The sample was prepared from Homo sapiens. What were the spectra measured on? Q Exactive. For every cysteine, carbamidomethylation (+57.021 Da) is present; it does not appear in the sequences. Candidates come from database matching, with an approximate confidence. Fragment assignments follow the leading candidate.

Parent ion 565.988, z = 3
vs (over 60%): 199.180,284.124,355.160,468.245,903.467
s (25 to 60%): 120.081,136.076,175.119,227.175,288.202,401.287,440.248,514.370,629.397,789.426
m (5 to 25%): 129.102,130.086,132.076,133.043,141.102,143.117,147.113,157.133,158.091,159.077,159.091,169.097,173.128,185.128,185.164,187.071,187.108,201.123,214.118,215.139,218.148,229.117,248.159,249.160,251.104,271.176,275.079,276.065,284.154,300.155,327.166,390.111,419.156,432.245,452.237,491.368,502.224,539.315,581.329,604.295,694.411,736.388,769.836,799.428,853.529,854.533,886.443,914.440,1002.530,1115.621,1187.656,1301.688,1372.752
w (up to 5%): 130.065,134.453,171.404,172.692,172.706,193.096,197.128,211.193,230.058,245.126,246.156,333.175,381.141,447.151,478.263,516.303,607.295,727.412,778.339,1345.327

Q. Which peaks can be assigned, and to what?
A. y1 +R 175.119 | y2 +L 288.202 | y3 +L 401.287 | y4 +L 514.370 | y5 +D 629.397 | y6 +C 789.426 | y7 +N 903.467 | y7^2 452.237 | y8 +V 1002.530 | y9 +L 1115.621 | y11 +DA 1301.688 | b2 +LL 227.175 | b6 581.329 | b7 +L 694.411 | y1-NH3 158.091 | y2-NH3 271.176 | y7-NH3 886.443 | a2 199.180 | internal-PA-CO 141.102 | internal-AL-CO 157.133 | internal-AD-CO 159.077 | internal-PA 169.097 | internal-AL 185.128 | internal-AD 187.071 | internal-DL-CO 201.123 | internal-VN 214.118 | internal-DL 229.117 | internal-NC 275.079 | internal-CD 276.065 | internal-PAD 284.124 | internal-DAL 300.155 | internal-PADA 355.160 | internal-NCD 390.111 | internal-PADAL 468.245 | internal-CDLL 502.224 | Imm-C(cam) 133.043

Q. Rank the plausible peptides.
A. LLPADALVNCDLLLR
Probability: 99%

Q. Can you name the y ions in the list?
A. y1, y2, y3, y4, y5, y6, y7, y8, y9 and y11.

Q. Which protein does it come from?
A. TBC1 domain family member 4 (TBC1D4, O60343), residues 1268 to 1282.

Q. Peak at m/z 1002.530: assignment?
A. Peak at m/z 1002.530, assigned y8: the last 8 residues (VNCDLLLR), charge 1+.

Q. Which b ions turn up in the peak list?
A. b2, b6 and b7.